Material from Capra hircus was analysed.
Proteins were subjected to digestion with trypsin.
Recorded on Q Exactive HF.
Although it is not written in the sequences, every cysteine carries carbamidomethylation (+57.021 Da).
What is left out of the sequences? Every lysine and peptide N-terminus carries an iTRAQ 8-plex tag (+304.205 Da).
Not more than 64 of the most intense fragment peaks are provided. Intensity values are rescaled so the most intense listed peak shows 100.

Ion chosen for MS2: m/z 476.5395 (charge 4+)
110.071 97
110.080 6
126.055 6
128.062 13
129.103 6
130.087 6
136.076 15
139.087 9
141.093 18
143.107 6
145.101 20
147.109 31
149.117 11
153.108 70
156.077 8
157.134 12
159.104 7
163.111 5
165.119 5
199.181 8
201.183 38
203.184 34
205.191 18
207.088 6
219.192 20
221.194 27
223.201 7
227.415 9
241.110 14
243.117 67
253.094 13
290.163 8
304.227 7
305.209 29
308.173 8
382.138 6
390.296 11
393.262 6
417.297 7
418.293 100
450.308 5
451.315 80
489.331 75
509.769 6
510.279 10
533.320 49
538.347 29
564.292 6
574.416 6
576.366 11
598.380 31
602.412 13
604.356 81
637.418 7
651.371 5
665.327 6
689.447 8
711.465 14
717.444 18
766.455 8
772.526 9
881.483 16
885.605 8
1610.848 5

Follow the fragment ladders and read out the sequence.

The uncharged mass of the precursor at m/z 476.5395 (4+) is 1902.129 Da.

y series, read from the C-terminus, beginning at water plus a proton (19.018):
y1 451.315: +432.297 = K(+304.21)
y2 538.347: +87.032 = S
y3 637.418: +99.071 = V
y4 766.455: +129.037 = E
y5 881.483: +115.028 = a gap consistent with D
How far from the last y ion to MH+? 1021.65 = unidentified residues

b ions: N-terminus first, starting mass one proton (1.007):
b1 418.293: +417.286 = L/I with the terminal +304.21
b2 489.331: +71.038 = A
b3 602.412: +113.081 = L/I
b5 772.526: +170.114 = perhaps A + V, or G + L/I (order unknown)
b6 885.605: +113.079 = L/I

Between the cleavages of b 885.605 and y 881.483, by the precursor mass: 137.06 = H

Together the steps give LAL[170.114]LH[115.028]EVSK, with each open stretch written as its mass. Read L as L or I.

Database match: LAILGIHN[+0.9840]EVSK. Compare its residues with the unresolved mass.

170.114: LG, 170.106 by calculation
115.028: N[+0.9840], 115.027 by calculation
Whole peptide: calculated 1902.140 Da, measured 1902.129.

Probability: 99%
Matched peaks:
mz,ion
110.071,imm(H)
305.209,tag ion
390.296,a1
418.293,b1
451.315,y1
489.331,b2
509.769,y6²⁺
538.347,y2
574.416,a3
602.412,b3
637.418,y3
651.371,y9²⁺
766.455,y4
772.526,b5
881.483,y5
885.605,b6